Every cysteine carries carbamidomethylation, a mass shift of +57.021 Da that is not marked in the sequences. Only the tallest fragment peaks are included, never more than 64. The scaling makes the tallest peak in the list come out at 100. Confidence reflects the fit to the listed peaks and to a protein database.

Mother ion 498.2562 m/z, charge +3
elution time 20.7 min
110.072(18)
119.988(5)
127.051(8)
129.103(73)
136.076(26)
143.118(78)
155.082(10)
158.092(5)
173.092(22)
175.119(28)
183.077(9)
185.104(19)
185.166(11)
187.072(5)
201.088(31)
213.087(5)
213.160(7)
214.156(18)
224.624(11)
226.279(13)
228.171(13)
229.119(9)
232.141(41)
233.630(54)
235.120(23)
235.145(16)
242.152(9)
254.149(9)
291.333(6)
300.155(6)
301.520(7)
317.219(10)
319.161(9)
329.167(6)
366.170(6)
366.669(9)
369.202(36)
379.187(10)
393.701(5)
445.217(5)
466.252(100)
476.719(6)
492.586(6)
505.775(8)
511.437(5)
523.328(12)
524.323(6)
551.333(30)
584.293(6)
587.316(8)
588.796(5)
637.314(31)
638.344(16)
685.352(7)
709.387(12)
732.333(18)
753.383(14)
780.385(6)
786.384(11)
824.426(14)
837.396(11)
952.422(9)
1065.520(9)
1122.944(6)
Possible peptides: {"EAVKLDAEGNPHGR": "very high"}
Modified residues: none | Formula: C62H101N21O22 | Mass error: +2.5 ppm | Share of listed intensity explained: 52% | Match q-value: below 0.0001 | Order taken from the database: E1-A2, A7-E8, G9-N10
Identified fragments:
110.072(18) "immonium H"
119.988(5) "?"
127.051(8) "?"
129.103(73) "?"
136.076(26) "?"
143.118(78) "?"
155.082(10) "?"
158.092(5) "y1-NH3"
173.092(22) "a2"
175.119(28) "y1"
183.077(9) "b2-H2O"
185.104(19) "y3++"
185.166(11) "?"
187.072(5) "int. DA"
201.088(31) "b2"
213.087(5) "?"
213.160(7) "?"
214.156(18) "?"
224.624(11) "?"
226.279(13) "?"
228.171(13) "int. VK"
229.119(9) "int. LD"
232.141(41) "y2"
233.630(54) "y4++"
235.120(23) "int. PH"
235.145(16) "?"
242.152(9) "?"
254.149(9) "?"
291.333(6) "?"
300.155(6) "b3"
301.520(7) "?"
317.219(10) "?"
319.161(9) "y6++"
329.167(6) "?"
366.170(6) "?"
366.669(9) "?"
369.202(36) "y3"
379.187(10) "?"
393.701(5) "?"
445.217(5) "?"
466.252(100) "y4"
476.719(6) "y9++"
492.586(6) "parent-NH3+++"
505.775(8) "?"
511.437(5) "?"
523.328(12) "b5-H2O"
524.323(6) "?"
551.333(30) "?"
584.293(6) "?"
587.316(8) "?"
588.796(5) "y11-NH3++"
637.314(31) "y6"
638.344(16) "b6-H2O"
685.352(7) "?"
709.387(12) "b7-H2O"
732.333(18) "?"
753.383(14) "?"
780.385(6) "?"
786.384(11) "?"
824.426(14) "?"
837.396(11) "y8"
952.422(9) "y9"
1065.520(9) "y10"
1122.944(6) "?"

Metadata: The sample originates from Streptomyces peucetius subsp. caesius. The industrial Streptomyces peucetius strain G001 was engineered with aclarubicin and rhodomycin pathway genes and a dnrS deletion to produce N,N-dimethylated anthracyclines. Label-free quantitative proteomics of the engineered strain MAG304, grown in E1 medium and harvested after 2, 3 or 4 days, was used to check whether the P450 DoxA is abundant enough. Digested with trypsin. Mass spectrometer: Q Exactive HF. Fragmentation method: HCD.